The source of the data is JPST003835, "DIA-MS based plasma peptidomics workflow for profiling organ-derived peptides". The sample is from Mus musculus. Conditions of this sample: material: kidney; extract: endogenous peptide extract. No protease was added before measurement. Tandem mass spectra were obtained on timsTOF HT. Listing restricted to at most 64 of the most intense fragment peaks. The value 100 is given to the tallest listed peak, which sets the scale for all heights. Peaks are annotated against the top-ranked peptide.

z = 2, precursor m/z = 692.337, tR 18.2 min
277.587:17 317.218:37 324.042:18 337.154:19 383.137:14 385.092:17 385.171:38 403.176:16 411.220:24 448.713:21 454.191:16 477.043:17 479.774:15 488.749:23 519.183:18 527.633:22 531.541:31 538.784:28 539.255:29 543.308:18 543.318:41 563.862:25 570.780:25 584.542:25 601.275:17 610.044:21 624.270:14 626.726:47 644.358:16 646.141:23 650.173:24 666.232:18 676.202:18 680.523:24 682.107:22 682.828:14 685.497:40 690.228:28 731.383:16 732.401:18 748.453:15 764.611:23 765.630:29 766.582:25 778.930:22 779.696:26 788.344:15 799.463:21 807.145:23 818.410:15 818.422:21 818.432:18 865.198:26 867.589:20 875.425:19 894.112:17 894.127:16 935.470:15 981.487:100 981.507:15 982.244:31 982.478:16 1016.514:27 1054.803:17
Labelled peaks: 317.218 = y3 | 543.318 = y5 | 644.358 = y6 | 731.383 = y7 | 818.422 = y8 | 981.487 = y9 | 403.176 = b4 | 538.784 = y10-H2O(2+) | 385.171 = b4-H2O
Proposed sequence: SDSIYSSTPEVKA, 0.99
Calculated mass: 1382.6565 Da | Bond coverage: 6 of 12 | From protein: Serine-threonine kinase receptor-associated protein (Strap, Q9Z1Z2) | Stretches of unproven order: S1-I4, P9-E10, V11-A13